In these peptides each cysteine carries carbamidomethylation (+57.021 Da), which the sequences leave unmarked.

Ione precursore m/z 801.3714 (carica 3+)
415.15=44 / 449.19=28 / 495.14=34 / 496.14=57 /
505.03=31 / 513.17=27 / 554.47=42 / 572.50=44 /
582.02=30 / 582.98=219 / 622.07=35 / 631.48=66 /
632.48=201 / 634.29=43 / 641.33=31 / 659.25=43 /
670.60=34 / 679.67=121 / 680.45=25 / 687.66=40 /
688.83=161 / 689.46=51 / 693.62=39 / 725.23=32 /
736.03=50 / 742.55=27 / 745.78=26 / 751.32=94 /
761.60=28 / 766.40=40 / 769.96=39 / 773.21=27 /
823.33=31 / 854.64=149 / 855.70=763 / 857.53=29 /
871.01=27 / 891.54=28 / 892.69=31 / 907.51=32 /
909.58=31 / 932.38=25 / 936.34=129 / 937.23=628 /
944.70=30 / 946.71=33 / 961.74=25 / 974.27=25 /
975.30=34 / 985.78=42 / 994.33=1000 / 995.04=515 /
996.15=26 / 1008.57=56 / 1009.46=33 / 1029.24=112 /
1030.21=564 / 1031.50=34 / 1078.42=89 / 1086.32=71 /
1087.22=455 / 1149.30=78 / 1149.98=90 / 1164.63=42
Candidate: DNNADYFWLVGVTSWGKGCGR
Estimated confidence: 99%
Precursor mass error: +0.6 ppm; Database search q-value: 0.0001; Precursor neutral mass: 2401.092 Da
Peak assignments:
- 415.15: b4
- 449.19: y4
- 513.17: b5-NH3
- 554.47: y10^2
- 582.98: y11^2
- 632.48: y12^2
- 634.29: y6
- 688.83: y13^2 or b12-H2O^2
- 823.33: b7-NH3
- 855.70: y15^2
- 907.51: y8
- 937.23: y16^2
- 994.33: y17^2
- 1008.57: y9
- 1030.21: y18^2
- 1078.42: y19-H2O^2 or y19-NH3^2
- 1087.22: y19^2
- 1164.63: y11

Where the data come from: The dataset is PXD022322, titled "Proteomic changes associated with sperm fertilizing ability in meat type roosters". The biological source of the sample is Gallus gallus. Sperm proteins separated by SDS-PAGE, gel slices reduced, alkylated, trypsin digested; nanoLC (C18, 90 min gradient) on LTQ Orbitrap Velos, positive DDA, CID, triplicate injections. Experimental condition: material: spermatozoa. For digestion, trypsin was used. Analysis was carried out on LTQ Orbitrap Velos. Fragment masses are of low resolution, good to about 0.5 m/z.